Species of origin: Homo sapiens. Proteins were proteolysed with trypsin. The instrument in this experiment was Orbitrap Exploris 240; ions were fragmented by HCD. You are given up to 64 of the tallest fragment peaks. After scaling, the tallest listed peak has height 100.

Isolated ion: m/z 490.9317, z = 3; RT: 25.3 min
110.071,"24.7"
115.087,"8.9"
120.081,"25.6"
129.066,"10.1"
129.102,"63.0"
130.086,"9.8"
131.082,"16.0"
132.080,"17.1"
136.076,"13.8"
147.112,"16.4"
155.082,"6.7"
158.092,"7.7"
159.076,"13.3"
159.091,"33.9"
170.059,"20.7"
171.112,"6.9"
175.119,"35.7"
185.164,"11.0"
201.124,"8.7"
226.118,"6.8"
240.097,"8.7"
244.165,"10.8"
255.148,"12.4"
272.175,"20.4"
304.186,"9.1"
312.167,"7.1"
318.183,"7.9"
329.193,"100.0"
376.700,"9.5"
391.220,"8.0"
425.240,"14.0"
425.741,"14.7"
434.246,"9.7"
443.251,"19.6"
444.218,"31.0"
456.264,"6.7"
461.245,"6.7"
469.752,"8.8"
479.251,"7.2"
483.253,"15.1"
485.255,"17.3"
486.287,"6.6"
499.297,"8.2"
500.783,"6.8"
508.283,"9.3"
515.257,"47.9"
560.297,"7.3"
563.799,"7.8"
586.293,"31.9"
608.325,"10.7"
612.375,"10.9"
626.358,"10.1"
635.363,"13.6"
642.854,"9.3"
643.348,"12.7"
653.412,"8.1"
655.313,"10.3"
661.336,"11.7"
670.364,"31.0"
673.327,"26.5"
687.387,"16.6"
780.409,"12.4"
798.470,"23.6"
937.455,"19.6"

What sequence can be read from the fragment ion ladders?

The precursor m/z of 490.9317 at charge 3+ translates to a neutral mass of 1469.773 Da.

The y ions, taken from the C-terminus, build up from water plus a proton (19.018):
y1 175.119: +156.101 = R
y2 272.175: +97.056 = P
y3 329.193: +57.018 = G
y4 444.218: +115.025 = D
y5 515.257: +71.039 = A
y6 586.293: +71.036 = A
y7 673.327: +87.034 = S
Going from the last y ion to the whole peptide (MH+): 797.45 = residues not identified by this step

Reading the b ions from the N-terminus, with a proton (1.007) as the start:
b(n) 456.264: +455.257 = residues not identified by this step
b(n) 670.364: +214.100 = a gap, perhaps D + V
b(n) 798.470: +128.106 = K

What the steps support is <gap 455.257><gap 214.100>KSAADGPR; they leave the rest open.

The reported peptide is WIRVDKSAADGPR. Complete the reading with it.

Gap 455.257 -> WIR (455.264)
Gap 214.100 -> VD (214.095)
The whole peptide comes to 1469.774 Da, against 1469.773 measured.

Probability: 99%
Identified fragments: internal SA-CO 131.082 | internal GP 155.082 | y1-NH3 158.092 | internal SA 159.076 | immonium W 159.091 | y1 175.119 | y2-NH3 255.148 | y2 272.175 | y3-NH3 312.167 | y3 329.193 | b6-NH3++ 391.220 | b7-H2O++ 434.246 | b7++ 443.251 | y4 444.218 | b3 456.264 | p-NH3+++ 485.255 | internal RVDK 499.297 | y5 515.257 | y6 586.293 | y12++ 642.854 | y7-H2O 655.313 | b5 670.364 | y7 673.327 | b6 798.470